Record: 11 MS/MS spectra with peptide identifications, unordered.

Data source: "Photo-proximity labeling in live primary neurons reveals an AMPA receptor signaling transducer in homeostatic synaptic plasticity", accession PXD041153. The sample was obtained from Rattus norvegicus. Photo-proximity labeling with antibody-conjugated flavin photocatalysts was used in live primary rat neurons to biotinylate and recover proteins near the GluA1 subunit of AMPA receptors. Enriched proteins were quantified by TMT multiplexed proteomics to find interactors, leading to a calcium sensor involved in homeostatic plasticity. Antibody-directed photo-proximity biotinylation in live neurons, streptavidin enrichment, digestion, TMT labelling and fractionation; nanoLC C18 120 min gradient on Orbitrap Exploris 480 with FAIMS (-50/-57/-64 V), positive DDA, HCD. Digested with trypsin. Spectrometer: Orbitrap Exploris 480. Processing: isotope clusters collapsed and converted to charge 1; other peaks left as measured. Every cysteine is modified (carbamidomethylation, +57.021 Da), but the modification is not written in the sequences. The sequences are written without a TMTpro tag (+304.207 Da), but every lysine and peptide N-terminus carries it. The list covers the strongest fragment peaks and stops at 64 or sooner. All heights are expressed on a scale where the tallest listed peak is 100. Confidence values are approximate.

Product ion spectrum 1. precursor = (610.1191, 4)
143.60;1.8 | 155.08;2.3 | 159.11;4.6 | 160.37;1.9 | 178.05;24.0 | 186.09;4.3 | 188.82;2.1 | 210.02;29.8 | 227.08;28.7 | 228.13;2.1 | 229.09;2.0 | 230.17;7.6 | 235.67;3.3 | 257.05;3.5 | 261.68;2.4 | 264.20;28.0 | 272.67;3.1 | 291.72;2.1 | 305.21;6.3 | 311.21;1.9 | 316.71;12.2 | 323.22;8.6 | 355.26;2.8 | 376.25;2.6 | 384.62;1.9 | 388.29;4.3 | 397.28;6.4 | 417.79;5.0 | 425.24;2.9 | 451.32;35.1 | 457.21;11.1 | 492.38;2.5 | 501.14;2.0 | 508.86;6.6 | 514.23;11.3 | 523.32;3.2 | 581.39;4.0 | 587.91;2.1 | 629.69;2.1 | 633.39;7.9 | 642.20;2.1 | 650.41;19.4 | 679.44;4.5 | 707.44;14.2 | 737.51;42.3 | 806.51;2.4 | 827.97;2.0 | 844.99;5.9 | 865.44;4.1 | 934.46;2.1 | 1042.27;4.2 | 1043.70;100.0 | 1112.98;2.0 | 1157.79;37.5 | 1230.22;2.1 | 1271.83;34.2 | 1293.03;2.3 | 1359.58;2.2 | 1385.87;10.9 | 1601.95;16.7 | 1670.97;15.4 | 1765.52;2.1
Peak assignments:
ion	m/z
y2^2+	261.68
cleaved tag	305.21
b2^2+	417.79
y1	451.32
y3-NH3	633.39
y3	650.41
b1	737.51
b10^2+	844.99
b5	1157.79
b6	1271.83
b7	1385.87
b9	1601.95
b10-H2O	1670.97
Rank 1: KPPLLNNTDSVQAK
Confidence: almost certain
Other contenders: nothing close
Chemical formula: C90[13C]21H188N22[15N]6O31 | Intensity explained: 38%

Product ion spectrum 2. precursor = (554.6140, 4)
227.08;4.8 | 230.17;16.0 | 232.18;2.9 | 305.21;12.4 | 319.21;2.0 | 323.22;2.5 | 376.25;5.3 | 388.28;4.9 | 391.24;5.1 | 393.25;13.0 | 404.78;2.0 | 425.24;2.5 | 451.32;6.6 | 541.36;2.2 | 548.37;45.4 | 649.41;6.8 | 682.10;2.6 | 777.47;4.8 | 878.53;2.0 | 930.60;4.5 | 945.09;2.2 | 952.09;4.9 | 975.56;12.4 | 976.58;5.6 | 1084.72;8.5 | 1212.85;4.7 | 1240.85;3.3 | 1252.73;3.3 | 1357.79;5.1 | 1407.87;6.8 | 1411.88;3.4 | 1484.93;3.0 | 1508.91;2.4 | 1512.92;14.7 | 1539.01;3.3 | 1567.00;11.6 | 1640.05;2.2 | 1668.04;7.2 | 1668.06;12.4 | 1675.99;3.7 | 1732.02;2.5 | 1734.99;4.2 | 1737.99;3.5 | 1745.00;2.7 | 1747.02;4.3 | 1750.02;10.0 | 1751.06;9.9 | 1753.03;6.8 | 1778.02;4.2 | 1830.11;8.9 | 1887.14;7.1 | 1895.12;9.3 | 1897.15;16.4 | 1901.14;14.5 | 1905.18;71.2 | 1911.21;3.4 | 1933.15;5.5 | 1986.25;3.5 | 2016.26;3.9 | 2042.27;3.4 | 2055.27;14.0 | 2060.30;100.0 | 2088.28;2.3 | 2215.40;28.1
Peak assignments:
ion	m/z
cleaved tag	305.21
b1	376.25
b2^2+	404.78
y1	451.32
y2	548.37
y3	649.41
y5	777.47
y6	878.53
y7	975.56
a3	1212.85
b3	1240.85
y8	1407.87
a7	1539.01
b7	1567.00
a8	1640.05
b8	1668.06
precursor	2215.40
Rank 1: AKKPTGATPK
Confidence: almost certain
Other contenders: nothing close
Chemical formula: C76[13C]28H179N17[15N]8O25 | Intensity explained: 28%

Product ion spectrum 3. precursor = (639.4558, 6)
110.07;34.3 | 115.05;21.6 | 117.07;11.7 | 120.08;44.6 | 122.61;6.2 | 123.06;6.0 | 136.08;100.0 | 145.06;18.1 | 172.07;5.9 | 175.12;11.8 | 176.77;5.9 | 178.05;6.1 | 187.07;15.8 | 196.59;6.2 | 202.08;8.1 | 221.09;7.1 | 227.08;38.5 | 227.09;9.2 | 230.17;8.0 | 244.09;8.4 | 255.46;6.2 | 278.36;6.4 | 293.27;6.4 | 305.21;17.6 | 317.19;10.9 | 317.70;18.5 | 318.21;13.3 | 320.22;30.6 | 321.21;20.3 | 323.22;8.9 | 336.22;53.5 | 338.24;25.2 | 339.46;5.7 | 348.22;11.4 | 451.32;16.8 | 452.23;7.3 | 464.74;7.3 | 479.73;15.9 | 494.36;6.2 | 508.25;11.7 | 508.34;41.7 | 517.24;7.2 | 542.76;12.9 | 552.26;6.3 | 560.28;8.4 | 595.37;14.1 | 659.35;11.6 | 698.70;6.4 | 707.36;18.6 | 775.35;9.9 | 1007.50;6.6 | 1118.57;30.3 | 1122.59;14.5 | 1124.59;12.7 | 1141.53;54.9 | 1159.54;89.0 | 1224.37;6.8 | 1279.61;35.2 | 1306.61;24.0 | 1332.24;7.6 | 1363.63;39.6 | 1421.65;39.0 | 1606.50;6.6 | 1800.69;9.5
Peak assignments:
ion	m/z
immonium H	110.07
internal GG	115.05
internal GS-CO	117.07
immonium F	120.08
immonium Y	136.08
internal GS	145.06
internal GGG	172.07
internal GE	187.07
internal GSG	202.08
internal YG	221.09
internal GGE	244.09
cleaved tag	305.21
y4-H2O^2+	317.70
y1	451.32
b9^2+	479.73
b10^2+	508.25
y2	508.34
b11-H2O^2+	542.76
y3	595.37
b6	707.36
b16^2+	775.35
b12-H2O	1141.53
b12	1159.54
b13	1306.61
b14	1363.63
Rank 1: GGSGGSHGGGSGFGGESGGSYGGGEEASGSGGGYGGGSGK
Confidence: highly likely
Other contenders: nothing close
Chemical formula: C143[13C]14H233N45[15N]4O63 | Intensity explained: 56%

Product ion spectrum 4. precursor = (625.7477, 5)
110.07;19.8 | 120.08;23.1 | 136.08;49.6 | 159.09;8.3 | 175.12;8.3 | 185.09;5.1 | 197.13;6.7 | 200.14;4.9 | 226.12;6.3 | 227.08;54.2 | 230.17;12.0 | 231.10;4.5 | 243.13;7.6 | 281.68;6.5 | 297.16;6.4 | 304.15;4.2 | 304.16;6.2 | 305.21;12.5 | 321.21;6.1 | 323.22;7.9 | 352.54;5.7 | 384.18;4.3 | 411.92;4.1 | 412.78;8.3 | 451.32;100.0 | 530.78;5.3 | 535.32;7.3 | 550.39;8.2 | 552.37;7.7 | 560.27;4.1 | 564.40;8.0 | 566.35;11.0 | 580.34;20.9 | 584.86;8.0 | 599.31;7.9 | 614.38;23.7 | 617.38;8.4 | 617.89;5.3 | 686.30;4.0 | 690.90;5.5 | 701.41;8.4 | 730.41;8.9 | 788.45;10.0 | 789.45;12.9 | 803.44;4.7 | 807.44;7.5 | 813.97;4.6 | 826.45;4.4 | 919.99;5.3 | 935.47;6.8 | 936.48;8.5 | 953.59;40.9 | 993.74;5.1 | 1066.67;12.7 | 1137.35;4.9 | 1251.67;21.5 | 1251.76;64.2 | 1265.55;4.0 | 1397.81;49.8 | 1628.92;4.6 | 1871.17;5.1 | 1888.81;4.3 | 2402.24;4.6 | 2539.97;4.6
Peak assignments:
ion	m/z
immonium Y	136.08
internal TE	231.10
internal EL	243.13
cleaved tag	305.21
b2^2+	412.78
y1	451.32
y2	614.38
y3	701.41
y4	788.45
b3	953.59
b4	1066.67
b7	1397.81
Rank 1: SKELTTEIDNNIEQISSYK
Confidence: highly likely
Other contenders: nothing close
Chemical formula: C118[13C]21H229N27[15N]6O46 | Intensity explained: 40%

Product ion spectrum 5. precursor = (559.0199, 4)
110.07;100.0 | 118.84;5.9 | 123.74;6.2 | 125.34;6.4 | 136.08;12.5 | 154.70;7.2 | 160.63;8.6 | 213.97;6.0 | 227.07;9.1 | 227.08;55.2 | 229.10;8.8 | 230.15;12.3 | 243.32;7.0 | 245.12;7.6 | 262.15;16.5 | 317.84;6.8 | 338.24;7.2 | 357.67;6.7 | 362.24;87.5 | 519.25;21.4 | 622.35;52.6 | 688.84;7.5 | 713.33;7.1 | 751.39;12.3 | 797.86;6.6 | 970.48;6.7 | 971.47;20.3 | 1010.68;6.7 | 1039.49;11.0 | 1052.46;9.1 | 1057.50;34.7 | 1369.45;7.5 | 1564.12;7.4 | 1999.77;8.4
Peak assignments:
ion	m/z
immonium H	110.07
immonium Y	136.08
y2-NH3	245.12
y2	262.15
b1	362.24
y4	519.25
b3	622.35
y6	713.33
b4	751.39
y9	970.48
b8	1039.49
y10	1057.50
Rank 1: GPYESGSGHSSGLGHQESR
Confidence: almost certain
Other contenders: nothing close
Chemical formula: C86[13C]7H142N28[15N]2O34 | Intensity explained: 62%

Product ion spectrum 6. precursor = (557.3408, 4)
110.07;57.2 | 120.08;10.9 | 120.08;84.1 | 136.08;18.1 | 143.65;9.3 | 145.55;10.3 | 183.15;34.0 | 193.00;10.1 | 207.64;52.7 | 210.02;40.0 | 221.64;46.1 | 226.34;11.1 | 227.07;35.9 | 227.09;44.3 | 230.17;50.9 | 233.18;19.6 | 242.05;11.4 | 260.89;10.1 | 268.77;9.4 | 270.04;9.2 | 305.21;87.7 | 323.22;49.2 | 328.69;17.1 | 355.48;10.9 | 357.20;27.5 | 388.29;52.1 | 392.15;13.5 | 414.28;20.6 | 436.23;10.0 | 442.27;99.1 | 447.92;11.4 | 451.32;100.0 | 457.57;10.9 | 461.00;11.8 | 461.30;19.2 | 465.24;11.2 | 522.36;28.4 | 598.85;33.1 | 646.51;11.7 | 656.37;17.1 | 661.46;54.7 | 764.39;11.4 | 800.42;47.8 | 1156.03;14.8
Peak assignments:
ion	m/z
immonium H	110.07
immonium F	120.08
b1^2+	221.64
cleaved tag	305.21
b3^2+	328.69
b4^2+	357.20
a1	414.28
b1	442.27
y1	451.32
b6-H2O^2+	465.24
b3	656.37
y3	661.46
b5	800.42
Rank 1: HVDGSFSVKPLK
Confidence: almost certain
Other contenders: nothing close
Chemical formula: C84[13C]21H171N19[15N]6O26 | Intensity explained: 50%

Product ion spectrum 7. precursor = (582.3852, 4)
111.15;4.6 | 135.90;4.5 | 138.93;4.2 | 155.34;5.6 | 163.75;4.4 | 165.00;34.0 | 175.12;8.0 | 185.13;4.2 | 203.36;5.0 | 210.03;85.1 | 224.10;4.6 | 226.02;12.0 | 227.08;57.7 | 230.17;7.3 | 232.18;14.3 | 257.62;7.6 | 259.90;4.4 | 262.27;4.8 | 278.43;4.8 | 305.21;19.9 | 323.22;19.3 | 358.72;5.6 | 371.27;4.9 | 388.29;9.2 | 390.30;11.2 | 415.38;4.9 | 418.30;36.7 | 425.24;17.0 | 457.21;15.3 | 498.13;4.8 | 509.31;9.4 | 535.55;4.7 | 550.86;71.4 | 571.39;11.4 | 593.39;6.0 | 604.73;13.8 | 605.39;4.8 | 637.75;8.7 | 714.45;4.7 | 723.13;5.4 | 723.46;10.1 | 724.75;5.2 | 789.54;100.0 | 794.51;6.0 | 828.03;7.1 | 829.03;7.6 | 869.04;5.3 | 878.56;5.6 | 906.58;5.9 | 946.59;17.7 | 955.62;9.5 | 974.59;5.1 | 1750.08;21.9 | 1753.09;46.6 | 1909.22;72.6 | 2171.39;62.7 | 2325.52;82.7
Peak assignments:
ion	m/z
y1	175.12
cleaved tag	305.21
a1	390.30
b1	418.30
b5^2+	571.39
y8^2+	593.39
y11^3+	604.73
y5	878.56
y11^2+	906.58
y12-NH3^2+	946.59
y12	1909.22
Rank 1: LPPPKPLPGTLKR
Confidence: highly likely
Other contenders: nothing close
Chemical formula: C91[13C]21H191N21[15N]6O24 | Intensity explained: 20%

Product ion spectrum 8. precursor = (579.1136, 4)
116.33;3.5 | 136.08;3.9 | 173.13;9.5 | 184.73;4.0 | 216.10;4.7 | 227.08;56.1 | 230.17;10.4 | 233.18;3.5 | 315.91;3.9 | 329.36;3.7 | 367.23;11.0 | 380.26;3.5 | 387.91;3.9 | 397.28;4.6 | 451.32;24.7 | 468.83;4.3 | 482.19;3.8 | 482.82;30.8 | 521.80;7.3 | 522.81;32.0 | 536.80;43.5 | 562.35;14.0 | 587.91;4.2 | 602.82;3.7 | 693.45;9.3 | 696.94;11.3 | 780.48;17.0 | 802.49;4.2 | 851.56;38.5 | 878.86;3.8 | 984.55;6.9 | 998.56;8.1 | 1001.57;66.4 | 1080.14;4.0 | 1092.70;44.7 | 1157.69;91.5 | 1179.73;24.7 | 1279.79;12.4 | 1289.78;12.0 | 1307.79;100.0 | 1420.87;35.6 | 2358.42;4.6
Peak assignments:
ion	m/z
internal QS	216.10
y1	451.32
b3^2+	482.82
y2-H2O	562.35
y3	693.45
y4	780.48
b2	851.56
b4	1092.70
b5	1179.73
a6	1279.79
b6-H2O	1289.78
b6	1307.79
b7	1420.87
Rank 1: NKLQSQLLSIEK
Confidence: almost certain
Other contenders: nothing close
Chemical formula: C85[13C]21H184N20[15N]6O29 | Intensity explained: 47%

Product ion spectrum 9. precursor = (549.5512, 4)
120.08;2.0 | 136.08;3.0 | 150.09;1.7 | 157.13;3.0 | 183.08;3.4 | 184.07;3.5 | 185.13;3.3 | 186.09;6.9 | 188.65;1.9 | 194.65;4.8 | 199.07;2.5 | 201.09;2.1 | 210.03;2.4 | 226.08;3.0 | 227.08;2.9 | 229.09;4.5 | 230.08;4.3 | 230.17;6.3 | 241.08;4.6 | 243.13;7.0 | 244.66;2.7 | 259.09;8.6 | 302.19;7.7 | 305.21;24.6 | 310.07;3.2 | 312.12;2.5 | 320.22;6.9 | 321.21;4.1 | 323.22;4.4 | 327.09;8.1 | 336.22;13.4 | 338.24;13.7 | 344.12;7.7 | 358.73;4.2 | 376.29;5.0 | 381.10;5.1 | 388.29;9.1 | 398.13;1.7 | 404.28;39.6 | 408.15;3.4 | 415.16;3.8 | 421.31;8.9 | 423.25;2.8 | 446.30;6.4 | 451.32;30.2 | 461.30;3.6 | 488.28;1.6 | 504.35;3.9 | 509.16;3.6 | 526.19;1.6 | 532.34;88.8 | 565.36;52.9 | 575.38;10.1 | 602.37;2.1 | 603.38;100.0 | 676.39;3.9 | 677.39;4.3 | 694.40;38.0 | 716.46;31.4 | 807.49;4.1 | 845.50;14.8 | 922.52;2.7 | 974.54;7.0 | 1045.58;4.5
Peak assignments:
ion	m/z
internal AL-CO	157.13
internal EA-H2O	183.08
internal AL	185.13
internal AN	186.09
internal EA	201.09
internal NN	229.09
internal ND	230.08
internal EE-H2O	241.08
internal LE	243.13
internal EE	259.09
cleaved tag	305.21
internal NND	344.12
a1	376.29
b1	404.28
internal ANND	415.16
y1	451.32
a2	504.35
b2	532.34
y2	565.36
a3	575.38
b3	603.38
y3-H2O	676.39
y3	694.40
b4	716.46
y4	807.49
b5	845.50
y5	922.52
b6	974.54
b7	1045.58
Rank 1: VQALEEANNDLENK
Confidence: almost certain
Other contenders: nothing close
Chemical formula: C81[13C]14H157N21[15N]4O33 | Intensity explained: 77%

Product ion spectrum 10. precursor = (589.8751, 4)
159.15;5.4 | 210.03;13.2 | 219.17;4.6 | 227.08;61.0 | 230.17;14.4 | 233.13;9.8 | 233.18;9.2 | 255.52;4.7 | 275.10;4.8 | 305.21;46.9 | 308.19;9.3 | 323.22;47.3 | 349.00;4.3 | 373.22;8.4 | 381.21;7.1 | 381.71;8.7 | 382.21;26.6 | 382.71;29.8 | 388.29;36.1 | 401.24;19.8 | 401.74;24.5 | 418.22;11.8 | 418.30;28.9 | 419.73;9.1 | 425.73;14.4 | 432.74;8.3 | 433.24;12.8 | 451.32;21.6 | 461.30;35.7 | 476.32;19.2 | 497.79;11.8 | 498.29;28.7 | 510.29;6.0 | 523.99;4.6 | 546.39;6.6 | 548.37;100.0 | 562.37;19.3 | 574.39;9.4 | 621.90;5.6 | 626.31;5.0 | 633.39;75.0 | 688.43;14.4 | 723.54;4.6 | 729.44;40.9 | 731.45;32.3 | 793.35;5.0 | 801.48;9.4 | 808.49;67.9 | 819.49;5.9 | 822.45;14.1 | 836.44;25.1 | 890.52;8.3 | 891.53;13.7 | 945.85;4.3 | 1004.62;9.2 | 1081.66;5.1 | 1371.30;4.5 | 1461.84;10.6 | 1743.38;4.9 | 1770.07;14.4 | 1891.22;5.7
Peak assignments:
ion	m/z
cleaved tag	305.21
b1	418.30
y1	451.32
y2	548.37
b3	633.39
b5-H2O	801.48
y4	808.49
b5	819.49
b6	890.52
Rank 1: ITNVSAIIKPYPK
Confidence: almost certain
Other contenders: nothing close
Chemical formula: C92[13C]21H189N19[15N]6O27 | Intensity explained: 32%

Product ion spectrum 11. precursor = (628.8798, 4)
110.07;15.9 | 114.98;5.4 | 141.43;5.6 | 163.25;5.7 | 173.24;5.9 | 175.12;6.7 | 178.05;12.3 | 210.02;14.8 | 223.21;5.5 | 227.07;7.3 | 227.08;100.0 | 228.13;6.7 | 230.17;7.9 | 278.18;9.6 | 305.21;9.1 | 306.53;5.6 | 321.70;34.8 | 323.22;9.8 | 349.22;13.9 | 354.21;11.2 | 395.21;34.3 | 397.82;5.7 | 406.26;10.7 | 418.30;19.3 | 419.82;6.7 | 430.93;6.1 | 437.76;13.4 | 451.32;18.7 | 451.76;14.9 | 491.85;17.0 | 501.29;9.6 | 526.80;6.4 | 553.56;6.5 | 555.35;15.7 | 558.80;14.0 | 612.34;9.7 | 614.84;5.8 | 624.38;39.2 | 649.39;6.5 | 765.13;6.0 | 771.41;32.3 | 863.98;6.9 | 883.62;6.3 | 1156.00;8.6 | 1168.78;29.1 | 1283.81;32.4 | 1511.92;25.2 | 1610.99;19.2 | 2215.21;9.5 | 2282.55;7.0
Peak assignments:
ion	m/z
immonium H	110.07
b2^2+	278.18
cleaved tag	305.21
b3^2+	321.70
b4^2+	395.21
b1	418.30
y1	451.32
b5^2+	451.76
y3^2+	491.85
b6^2+	501.29
b2	555.35
b7^2+	558.80
y11^3+	624.38
b4-H2O	771.41
y2	883.62
y5	1168.78
y6	1283.81
y8	1511.92
y9	1610.99
Rank 1: LHSM(+15.99)IVDLDSVVKK
Confidence: almost certain
Other contenders: nothing close
Chemical formula: C94[13C]21H197N21[15N]6O31S | Intensity explained: 54%